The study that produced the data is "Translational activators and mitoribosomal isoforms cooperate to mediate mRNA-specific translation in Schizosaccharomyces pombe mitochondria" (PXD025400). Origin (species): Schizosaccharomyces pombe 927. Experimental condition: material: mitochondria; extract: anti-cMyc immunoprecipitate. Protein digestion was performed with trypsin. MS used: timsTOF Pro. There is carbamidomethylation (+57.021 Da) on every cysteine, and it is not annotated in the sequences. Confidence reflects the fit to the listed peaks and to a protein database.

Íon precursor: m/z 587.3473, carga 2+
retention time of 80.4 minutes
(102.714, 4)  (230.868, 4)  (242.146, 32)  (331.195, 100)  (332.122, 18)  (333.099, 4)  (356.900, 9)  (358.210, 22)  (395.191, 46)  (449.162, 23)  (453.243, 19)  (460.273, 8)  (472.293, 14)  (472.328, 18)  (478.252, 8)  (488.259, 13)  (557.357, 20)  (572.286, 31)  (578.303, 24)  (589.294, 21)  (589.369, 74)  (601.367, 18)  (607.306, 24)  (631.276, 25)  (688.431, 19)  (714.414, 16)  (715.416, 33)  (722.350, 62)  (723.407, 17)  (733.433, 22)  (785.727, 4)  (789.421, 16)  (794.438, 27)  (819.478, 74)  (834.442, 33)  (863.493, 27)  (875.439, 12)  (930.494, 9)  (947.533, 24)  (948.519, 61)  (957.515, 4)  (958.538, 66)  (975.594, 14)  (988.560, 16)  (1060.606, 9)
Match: LLLLNEFPSK
Posterior probability: 99%
Chemical formula: C56H92N12O15
Error: -0.4 ppm
Backbone bonds with an ion: 5 of 9
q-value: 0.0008
From protein: UBP9-binding protein bun107 (bun107, Q09731)
Position in protein: 845-854
Protein's organism: Schizosaccharomyces pombe
Measured neutral mass: 1172.680 Da
Peak annotations:
y3: 331.195
y5-18: 589.294
y5: 607.306
y7: 834.442
y8-17: 930.494
y8: 947.533
y9: 1060.606